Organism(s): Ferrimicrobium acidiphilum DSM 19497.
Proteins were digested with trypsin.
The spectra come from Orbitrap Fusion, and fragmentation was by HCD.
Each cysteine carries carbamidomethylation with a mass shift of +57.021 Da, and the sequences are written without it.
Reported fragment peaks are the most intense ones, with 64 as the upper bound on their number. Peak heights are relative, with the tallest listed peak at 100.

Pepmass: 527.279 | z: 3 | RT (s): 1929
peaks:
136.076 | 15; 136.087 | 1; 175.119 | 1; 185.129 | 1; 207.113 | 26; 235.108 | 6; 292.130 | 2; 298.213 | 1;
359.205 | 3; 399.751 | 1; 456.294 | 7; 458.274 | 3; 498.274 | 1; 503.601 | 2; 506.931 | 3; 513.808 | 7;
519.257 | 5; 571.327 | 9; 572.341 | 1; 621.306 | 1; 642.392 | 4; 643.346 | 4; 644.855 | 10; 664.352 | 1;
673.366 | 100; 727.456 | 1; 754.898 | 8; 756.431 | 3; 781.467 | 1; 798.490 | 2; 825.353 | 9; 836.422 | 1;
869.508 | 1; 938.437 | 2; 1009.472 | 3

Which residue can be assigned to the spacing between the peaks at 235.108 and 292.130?
It works out to 57.022, which fits glycine (G) (residue mass 57.021).

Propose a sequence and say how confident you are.
AYGFDDIAIVPSRR
Confidence in the match: very strong, 99%

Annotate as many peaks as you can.
136.076 imm Y
175.119 y1
185.129 int IA
207.113 a2
235.108 b2
292.130 b3
298.213 int IAI
399.751 y7^2
456.294 y8^2
498.274 y4-NH3
503.601 y13^3
513.808 y9^2
644.855 y11^2
673.366 y12^2
727.456 y6
754.898 y13^2
781.467 y7-NH3
798.490 y7